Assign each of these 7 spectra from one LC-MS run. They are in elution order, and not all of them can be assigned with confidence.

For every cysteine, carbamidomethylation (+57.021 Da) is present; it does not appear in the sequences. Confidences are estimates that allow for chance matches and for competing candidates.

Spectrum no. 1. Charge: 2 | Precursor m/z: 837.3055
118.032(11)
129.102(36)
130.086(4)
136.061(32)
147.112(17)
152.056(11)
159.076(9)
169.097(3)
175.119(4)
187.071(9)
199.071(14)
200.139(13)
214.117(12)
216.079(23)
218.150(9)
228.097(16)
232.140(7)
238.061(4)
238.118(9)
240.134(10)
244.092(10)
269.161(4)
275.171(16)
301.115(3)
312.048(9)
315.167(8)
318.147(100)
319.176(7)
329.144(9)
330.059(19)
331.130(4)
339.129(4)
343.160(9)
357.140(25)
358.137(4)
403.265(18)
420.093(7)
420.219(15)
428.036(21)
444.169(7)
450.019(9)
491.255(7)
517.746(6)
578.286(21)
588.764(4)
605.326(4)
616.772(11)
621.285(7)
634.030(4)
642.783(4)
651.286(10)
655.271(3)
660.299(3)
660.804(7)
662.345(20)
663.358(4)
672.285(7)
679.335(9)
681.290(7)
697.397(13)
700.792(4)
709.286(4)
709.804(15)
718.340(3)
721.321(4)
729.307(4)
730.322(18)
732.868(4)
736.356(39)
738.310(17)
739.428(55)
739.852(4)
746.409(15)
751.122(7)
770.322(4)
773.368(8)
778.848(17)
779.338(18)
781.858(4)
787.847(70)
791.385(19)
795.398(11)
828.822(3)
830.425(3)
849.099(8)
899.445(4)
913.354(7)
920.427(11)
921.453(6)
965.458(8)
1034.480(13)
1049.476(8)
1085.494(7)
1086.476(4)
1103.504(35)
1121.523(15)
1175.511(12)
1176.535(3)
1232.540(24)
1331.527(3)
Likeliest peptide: TGS[Phospho]ESS[Phospho]QTGTSATSGR
P(correct): 95%
Modifications: phosphorylation on S3 and phosphorylation on S6 | Share of listed intensity explained: 17%
Assigned peaks:
| m/z | ion |
|---|---|
| 736.356 | y8 |
| 357.140 | b4-H3PO4 |
| 578.286 | y6 |
| 228.097 | b3-H3PO4 |
| 1121.523 | y12-H3PO4 |
| 420.219 | y4 |
| 1034.480 | y11-H3PO4 |
| 679.335 | y7 |
| 159.076 | b2 |
| 965.458 | y10 |
| 491.255 | y5 |
| 232.140 | y2 |
| 444.169 | b5-H3PO4 |
| 517.746 | y11-H3PO4++ |
| 175.119 | y1 |
| 709.286 | y14-H3PO4++ |
| 718.340 | y8-H2O |

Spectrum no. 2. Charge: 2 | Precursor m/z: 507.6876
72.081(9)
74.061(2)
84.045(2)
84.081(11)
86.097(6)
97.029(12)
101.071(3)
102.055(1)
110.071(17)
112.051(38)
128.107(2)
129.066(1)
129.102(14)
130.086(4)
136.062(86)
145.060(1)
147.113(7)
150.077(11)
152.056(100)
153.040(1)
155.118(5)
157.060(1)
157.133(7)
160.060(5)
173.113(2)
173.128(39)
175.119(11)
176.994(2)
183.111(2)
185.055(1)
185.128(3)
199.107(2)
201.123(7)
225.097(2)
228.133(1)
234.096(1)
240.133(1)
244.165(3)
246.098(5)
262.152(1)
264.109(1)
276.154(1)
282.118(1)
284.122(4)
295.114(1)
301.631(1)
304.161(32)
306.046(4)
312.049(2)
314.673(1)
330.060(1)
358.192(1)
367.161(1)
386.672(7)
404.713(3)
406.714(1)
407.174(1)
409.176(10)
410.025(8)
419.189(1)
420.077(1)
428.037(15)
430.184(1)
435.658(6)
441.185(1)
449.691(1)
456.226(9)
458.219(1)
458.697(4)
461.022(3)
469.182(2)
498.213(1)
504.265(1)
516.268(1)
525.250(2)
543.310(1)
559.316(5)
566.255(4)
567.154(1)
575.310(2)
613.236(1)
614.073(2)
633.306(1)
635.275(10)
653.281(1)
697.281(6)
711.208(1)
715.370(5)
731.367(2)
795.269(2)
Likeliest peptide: GSHS[Phospho]FDER
P(correct): 99%
Modifications: phosphorylation on S4 | Share of listed intensity explained: 17% | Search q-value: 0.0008
Assigned peaks:
| m/z | ion |
|---|---|
| 304.161 | y2 |
| 110.071 | immonium H |
| 175.119 | y1 |
| 635.275 | y5-H3PO4 |
| 386.672 | y6-H3PO4++ |
| 435.658 | y6++ |
| 458.697 | p-H3PO4++ |
| 566.255 | y4 |
| 84.045 | immonium E-H2O |
| 282.118 | b3 |
| 613.236 | b6-H3PO4 |
| 498.213 | b5-H3PO4 |
| 145.060 | b2 |
| 264.109 | b3-H2O |
| 102.055 | immonium E |
| 430.184 | y7-H3PO4++ |
| 711.208 | b6 |
| 419.189 | y3 |

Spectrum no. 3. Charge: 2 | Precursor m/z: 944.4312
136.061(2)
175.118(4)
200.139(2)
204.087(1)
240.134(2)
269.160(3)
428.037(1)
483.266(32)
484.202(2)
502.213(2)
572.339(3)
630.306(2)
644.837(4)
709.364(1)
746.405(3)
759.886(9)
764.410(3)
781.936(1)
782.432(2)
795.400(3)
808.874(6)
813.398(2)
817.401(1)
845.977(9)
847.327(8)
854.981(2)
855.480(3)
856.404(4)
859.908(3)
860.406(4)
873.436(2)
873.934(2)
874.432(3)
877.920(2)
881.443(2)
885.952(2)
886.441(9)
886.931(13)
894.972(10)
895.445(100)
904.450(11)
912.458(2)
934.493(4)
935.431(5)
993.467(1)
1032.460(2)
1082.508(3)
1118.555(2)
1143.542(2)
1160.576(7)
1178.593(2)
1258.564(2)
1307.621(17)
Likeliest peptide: VGDTEKPEPERS[Phospho]PPNR
P(correct): 99%
Modifications: phosphorylation on S12 | Share of listed intensity explained: 63% | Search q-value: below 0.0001
Assigned peaks:
| m/z | ion |
|---|---|
| 895.445 | p-H3PO4++ |
| 483.266 | y4 |
| 1307.621 | b12-H3PO4 |
| 759.886 | y13-H3PO4++ |
| 1160.576 | y10-H3PO4 |
| 808.874 | y13++ |
| 935.431 | p-H2O++ |
| 856.404 | b8 |
| 644.837 | y11-H3PO4++ |
| 175.118 | y1 |
| 934.493 | y8-H3PO4 |
| 1082.508 | b10 |
| 502.213 | b5 |
| 1032.460 | y8 |
| 1258.564 | y10 |
| 630.306 | b6 |
| 484.202 | b5-H2O |
| 817.401 | y14-H3PO4++ |

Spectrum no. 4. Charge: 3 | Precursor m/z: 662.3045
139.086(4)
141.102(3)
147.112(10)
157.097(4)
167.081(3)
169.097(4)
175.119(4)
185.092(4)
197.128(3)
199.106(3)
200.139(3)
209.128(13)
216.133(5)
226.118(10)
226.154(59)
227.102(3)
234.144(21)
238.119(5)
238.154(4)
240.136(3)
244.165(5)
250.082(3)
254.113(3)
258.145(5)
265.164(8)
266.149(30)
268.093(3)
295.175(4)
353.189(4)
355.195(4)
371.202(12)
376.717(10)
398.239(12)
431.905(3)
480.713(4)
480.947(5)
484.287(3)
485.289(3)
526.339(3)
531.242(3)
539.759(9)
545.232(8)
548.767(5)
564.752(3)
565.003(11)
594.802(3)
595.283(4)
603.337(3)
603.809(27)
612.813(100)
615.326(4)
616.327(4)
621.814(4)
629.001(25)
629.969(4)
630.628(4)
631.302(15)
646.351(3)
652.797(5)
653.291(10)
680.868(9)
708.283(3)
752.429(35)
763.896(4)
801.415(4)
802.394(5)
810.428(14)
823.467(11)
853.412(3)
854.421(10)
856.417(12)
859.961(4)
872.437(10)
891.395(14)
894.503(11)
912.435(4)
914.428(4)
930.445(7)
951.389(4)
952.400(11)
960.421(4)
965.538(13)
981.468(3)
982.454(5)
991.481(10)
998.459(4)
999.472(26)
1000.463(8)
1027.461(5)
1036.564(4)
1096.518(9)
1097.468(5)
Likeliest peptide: [Gln->pyro-Glu]-QSSGPSS[Phospho]SPAAAAAPEKPGPK
P(correct): 50%
Not ruled out: [Gln->pyro-Glu]-QSSGPSSS[Phospho]PAAAAAPEKPGPK 30%; [Gln->pyro-Glu]-QSSGPS[Phospho]SSPAAAAAPEKPGPK 10%
Assigned peaks (top candidate):
| m/z | ion |
|---|---|
| 226.154 | y2-H2O |
| 752.429 | y7 |
| 965.538 | y10 |
| 398.239 | y4 |
| 823.467 | y8 |
| 894.503 | y9 |
| 147.112 | y1 |
| 376.717 | y7++ |
| 680.868 | y15-H3PO4++ |
| 244.165 | y2 |
| 801.415 | y18-H3PO4++ |
| 646.351 | y14++ |
| 268.093 | b3-H2O |

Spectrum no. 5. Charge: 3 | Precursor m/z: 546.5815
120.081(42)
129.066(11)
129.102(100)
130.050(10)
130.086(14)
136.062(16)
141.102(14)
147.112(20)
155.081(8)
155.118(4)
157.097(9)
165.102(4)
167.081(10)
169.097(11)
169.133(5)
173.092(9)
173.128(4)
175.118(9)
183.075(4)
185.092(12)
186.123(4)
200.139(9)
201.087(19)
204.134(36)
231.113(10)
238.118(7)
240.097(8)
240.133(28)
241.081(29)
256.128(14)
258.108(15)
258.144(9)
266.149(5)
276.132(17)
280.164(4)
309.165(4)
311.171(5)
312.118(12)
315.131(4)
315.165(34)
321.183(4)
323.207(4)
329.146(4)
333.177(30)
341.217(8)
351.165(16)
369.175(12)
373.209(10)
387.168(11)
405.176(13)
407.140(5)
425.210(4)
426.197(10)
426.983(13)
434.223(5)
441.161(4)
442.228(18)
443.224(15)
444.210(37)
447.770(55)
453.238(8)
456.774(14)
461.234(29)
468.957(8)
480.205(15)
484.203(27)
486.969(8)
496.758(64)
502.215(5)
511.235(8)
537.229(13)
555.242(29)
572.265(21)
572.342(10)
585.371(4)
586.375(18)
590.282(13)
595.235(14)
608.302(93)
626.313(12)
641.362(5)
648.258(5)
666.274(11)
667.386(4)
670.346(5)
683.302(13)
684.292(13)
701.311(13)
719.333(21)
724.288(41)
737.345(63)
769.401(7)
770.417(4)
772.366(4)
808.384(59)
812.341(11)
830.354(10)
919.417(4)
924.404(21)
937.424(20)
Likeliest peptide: EKEDAQEAEFQEGK
P(correct): 99%
Modifications: none | Share of listed intensity explained: 55% | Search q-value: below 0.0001
Assigned peaks:
| m/z | ion |
|---|---|
| 129.102 | y1-H2O |
| 608.302 | y5 |
| 737.345 | y6 |
| 808.384 | y7 |
| 120.081 | immonium F |
| 444.210 | y4-NH3 |
| 204.134 | y2 |
| 315.165 | y3-H2O |
| 333.177 | y3 |
| 461.234 | y4 |
| 555.242 | b5-H2O |
| 240.133 | b2-H2O |
| 484.203 | b4-H2O |
| 719.333 | y6-H2O |
| 147.112 | y1 |
| 937.424 | y8 |
| 201.087 | int EA |
| 276.132 | int FQ |
| 258.108 | int QE |
| 443.224 | y4-H2O |
| 130.086 | y1-NH3 |
| 683.302 | b6-H2O |
| 405.176 | int EFQ |
| 701.311 | b6 |
| 185.092 | b3-H2O++ |
| 369.175 | y6++ |
| 812.341 | b7-H2O |
| 387.168 | int EFQ-H2O |
| 830.354 | b7 |
| 258.144 | b2 |
| 173.092 | int EA-CO |
| 240.097 | int QE-H2O |
| 502.215 | b4 |
| 186.123 | y2-H2O |
| 315.131 | int DAQ |
| 329.146 | int AQE |
| 919.417 | y8-H2O |
| 183.075 | int EA-H2O |

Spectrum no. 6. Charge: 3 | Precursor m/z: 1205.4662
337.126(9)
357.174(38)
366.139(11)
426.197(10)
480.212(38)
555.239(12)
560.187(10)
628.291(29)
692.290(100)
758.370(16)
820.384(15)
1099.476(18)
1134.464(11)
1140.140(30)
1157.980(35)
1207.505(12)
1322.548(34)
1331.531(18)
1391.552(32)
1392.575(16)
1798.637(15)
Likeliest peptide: NLESEGKPEDEGS[Phospho]TEDEAKS[Phospho]DEEEKPDM[Oxidation]EGK
P(correct): 45%
Not ruled out: NLESEGKPEDEGST[Phospho]EDEAKS[Phospho]DEEEKPDM[Oxidation]EGK 25%; NLESEGKPEDEGS[Phospho]T[Phospho]EDEAKSDEEEKPDM[Oxidation]EGK 15%
Assigned peaks (top candidate):
| m/z | ion |
|---|---|
| 692.290 | y6 |
| 480.212 | y4 |
| 357.174 | b3 |
| 1322.548 | y11 |
| 1391.552 | y12-H3PO4 |
| 628.291 | y6-CH4SO |
| 1099.476 | b10 |
| 758.370 | b7 |
| 820.384 | y7 |
| 555.239 | b5-H2O |
| 1207.505 | y10 |
| 426.197 | b4-H2O |

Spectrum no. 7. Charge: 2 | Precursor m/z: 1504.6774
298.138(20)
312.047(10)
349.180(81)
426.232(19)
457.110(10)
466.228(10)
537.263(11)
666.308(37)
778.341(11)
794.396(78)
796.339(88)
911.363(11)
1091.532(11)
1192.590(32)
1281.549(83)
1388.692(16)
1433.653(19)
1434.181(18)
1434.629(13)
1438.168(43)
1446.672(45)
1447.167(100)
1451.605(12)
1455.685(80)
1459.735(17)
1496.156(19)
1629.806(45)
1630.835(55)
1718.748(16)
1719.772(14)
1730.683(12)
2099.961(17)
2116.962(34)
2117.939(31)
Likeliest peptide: [Gln->pyro-Glu]-QEKPAEKPAETPVATS[Phospho]PTATDSTSGDSSR
P(correct): 90%
Modifications: cyclisation to pyroglutamate on the N-terminus and phosphorylation on S16 | Share of listed intensity explained: 63%
Assigned peaks:
| m/z | ion |
|---|---|
| 796.339 | y8 |
| 1281.549 | y13 |
| 349.180 | y3 |
| 1455.685 | p-H3PO4++ |
| 794.396 | b7 |
| 1629.806 | b16-H3PO4 |
| 666.308 | b6 |
| 2116.962 | y22-H3PO4 |
| 1192.590 | b11 |
| 298.138 | int PAE |
| 426.232 | int EKPA |
| 1496.156 | p-NH3++ |
| 1459.735 | b14 |
| 1388.692 | b13 |
| 1451.605 | y15-H3PO4 |
| 537.263 | b5 |
| 1091.532 | b10 |
| 911.363 | y9 |
| 466.228 | b4 |

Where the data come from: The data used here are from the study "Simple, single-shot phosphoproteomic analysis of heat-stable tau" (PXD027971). Organisms in this study: Macaca mulatta and Rattus norvegicus. Sample details: material: dorsolateral prefrontal cortex; time: 28.6 years of age; age group: aged; extract: heat-stable fraction, TiO2 phosphopeptide enrichment. Digestion enzyme: trypsin. Acquired on Q Exactive.